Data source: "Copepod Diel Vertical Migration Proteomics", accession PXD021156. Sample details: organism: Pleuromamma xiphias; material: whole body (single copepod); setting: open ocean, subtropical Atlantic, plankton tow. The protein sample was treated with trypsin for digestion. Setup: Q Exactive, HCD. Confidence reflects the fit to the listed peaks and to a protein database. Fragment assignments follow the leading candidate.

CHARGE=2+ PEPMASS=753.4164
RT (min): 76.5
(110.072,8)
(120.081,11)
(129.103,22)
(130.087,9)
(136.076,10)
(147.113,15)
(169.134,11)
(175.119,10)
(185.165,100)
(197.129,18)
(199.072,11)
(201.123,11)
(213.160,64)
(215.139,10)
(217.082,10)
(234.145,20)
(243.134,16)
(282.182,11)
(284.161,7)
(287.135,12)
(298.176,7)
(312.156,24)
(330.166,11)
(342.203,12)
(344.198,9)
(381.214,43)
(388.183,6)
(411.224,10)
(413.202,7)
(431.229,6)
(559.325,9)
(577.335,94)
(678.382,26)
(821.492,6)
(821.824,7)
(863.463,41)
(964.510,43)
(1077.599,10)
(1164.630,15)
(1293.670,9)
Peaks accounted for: 120.081 [immonium F]; 129.103 [y1-18]; 130.087 [y1-17]; 147.113 [y1]; 169.134 [internal PV-28]; 185.165 [a2]; 197.129 [internal PV]; 199.072 [internal ES-18]; 201.123 [internal SI]; 213.160 [b2]; 215.139 [internal IT]; 217.082 [internal ES]; 234.145 [y2]; 243.134 [internal LE]; 287.135 [internal TGQ]; 298.176 [internal TPV]; 312.156 [internal LES-18]; 330.166 [internal LES]; 342.203 [b3]; 344.198 [internal PVF]; 381.214 [y3]; 388.183 [internal TGQT]; 411.224 [b4-18]; 431.229 [internal PVFS]; 559.325 [y5-18]; 577.335 [y5]; 678.382 [y6]; 863.463 [y8]; 964.510 [y9]; 1077.599 [y10]; 1164.630 [y11]; 1293.670 [y12]
Best match: VLESITGQTPVFSK 99%
Elemental formula: C68H112N16O22; Calculated mass: 1504.8137 Da; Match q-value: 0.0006; Measured neutral mass: 1504.818 Da; Order not fixed by the main ion series: V1-L2, G7-Q8, P10-V11